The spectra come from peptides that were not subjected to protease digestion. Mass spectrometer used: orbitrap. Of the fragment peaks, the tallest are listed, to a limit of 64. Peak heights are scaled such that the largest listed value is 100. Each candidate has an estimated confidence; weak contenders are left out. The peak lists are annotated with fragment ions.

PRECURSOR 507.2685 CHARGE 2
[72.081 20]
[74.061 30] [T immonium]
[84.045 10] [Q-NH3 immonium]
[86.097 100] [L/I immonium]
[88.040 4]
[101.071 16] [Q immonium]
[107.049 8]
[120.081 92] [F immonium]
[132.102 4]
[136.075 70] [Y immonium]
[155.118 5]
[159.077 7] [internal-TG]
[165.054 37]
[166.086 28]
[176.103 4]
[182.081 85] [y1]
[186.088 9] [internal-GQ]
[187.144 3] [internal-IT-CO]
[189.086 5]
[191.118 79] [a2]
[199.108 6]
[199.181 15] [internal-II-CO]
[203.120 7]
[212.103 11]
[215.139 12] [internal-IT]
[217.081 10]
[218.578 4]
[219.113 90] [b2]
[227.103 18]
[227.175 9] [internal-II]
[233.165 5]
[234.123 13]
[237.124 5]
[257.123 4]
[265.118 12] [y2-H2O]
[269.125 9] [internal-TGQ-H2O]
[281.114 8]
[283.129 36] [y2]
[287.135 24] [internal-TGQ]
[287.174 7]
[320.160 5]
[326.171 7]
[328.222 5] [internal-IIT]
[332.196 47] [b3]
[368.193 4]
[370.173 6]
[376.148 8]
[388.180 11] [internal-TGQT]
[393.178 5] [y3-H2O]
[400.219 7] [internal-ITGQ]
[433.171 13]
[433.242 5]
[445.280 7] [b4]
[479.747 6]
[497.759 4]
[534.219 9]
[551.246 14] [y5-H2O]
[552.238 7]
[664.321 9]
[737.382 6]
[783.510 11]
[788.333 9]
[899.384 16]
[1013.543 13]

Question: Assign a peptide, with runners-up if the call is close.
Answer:
1. AFIITGQTY: 99%

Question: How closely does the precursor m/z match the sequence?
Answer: Theory gives m/z 507.2687; the error is then -0.5 ppm.

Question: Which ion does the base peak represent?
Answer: Identity of m/z 86.097: L/I immonium - the immonium ion of leucine or isoleucine.

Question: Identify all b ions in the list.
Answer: b2, b3 and b4.